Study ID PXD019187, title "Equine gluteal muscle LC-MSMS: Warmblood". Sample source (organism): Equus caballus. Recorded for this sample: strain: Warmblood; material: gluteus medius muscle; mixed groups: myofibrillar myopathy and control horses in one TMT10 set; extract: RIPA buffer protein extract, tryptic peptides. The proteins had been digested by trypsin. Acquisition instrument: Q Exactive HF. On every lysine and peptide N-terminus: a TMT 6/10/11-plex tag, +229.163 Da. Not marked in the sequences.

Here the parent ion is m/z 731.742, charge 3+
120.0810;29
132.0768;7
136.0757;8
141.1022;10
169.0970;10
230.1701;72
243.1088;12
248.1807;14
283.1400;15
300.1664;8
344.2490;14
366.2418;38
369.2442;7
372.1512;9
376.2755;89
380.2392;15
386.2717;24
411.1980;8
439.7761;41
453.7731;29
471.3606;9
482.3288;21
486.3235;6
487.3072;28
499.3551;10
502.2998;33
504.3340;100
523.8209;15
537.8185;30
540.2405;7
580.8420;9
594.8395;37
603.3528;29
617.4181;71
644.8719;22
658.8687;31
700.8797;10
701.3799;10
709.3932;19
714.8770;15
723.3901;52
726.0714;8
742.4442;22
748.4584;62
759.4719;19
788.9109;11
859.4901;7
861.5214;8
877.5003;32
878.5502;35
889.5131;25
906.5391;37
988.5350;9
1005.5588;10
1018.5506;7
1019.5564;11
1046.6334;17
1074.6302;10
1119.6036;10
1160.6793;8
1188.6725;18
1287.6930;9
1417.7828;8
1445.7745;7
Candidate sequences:
1. RIPYFPANQEMLQK (0.99)
Chemical formula: C95[13C]8H163N23[15N]2O25S
Monoisotopic mass: 2192.2182 Da
Cleavages seen: 12 of 13
Source protein: Adenylosuccinate synthetase isozyme 1 (ADSS1, A0A3Q2GSI4)
Peak identities:
ion	m/z
immonium F	120.0810
immonium Y	136.0757
int PA-CO	141.1022
int PA	169.0970
cleaved tag	230.1701
int NQ	243.1088
int PAN	283.1400
int NQE	372.1512
y1+	376.2755
b4++	380.2392
b1+	386.2717
int PANQ	411.1980
b5++	453.7731
a2+	471.3606
b2-NH3+	482.3288
y2-H2O+	486.3235
y2-NH3+	487.3072
b2+	499.3551
b6++	502.2998
y2+	504.3340
b7++	537.8185
int PANQE	540.2405
b8++	594.8395
y3+	617.4181
b9++	658.8687
b10-NH3++	714.8770
b10++	723.3901
precursor-NH3+++	726.0714
b4-NH3+	742.4442
y4+	748.4584
b4+	759.4719
b11++	788.9109
y5-H2O+	859.4901
y5+	877.5003
a5+	878.5502
b5-NH3+	889.5131
b5+	906.5391
y6-NH3+	988.5350
y6+	1005.5588
a7+	1046.6334
b7+	1074.6302
y7+	1119.6036
a8+	1160.6793
b8+	1188.6725
y9+	1287.6930
a10+	1417.7828
b10+	1445.7745